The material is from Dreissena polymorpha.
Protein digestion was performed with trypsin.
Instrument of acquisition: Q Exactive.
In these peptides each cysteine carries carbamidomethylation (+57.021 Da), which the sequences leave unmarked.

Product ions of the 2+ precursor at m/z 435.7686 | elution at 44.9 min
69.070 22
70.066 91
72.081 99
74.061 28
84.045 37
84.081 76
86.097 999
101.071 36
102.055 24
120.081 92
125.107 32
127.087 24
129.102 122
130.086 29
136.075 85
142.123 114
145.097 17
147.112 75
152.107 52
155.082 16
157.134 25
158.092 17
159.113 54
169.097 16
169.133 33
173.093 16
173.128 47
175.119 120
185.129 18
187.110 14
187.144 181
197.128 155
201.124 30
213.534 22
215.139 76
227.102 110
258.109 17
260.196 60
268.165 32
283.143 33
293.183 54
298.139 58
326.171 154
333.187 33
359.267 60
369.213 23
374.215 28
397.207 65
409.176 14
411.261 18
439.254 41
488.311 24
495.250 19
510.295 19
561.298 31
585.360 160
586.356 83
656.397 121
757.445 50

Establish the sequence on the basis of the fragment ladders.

The precursor at m/z 435.7686, charge 2+, has a neutral mass of 869.523 Da.

Take water plus a proton (19.018) as the start and read the y series from the C-terminus:
y1 147.112: +128.094 = K
y2 260.196: +113.084 = L/I
y3 359.267: +99.071 = V
y4 488.311: +129.044 = E
y5 585.360: +97.049 = P
y6 656.397: +71.037 = A
y7 757.445: +101.048 = T
From the final y ion to the full peptide (MH+): 113.08 = L/I

LTAPEVLK matches; calculated mass 869.522 Da. These steps cannot tell L from I.

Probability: 0.99
Ions assigned:
ion	m/z
y1 +K	147.112
y2 +L	260.196
y3 +V	359.267
y4 +E	488.311
y5 +P	585.360
y5 2+	293.183
y6 +A	656.397
y7 +T	757.445
b2 +LT	215.139
y1-H2O	129.102
y1-NH3	130.086
b2-H2O	197.128
b3-H2O	268.165
a2	187.144
TA-CO internal	145.097
TA-H2O internal	155.082
AP internal	169.097
TA internal	173.093
PE internal	227.102
APE internal	298.139
PEV internal	326.171
APEV internal	397.207
PEVL internal	439.254
imm. P	70.066
imm. V	72.081
imm. T	74.061
imm. E-H2O	84.045
imm. K-NH3	84.081
imm. L/I	86.097
imm. E	102.055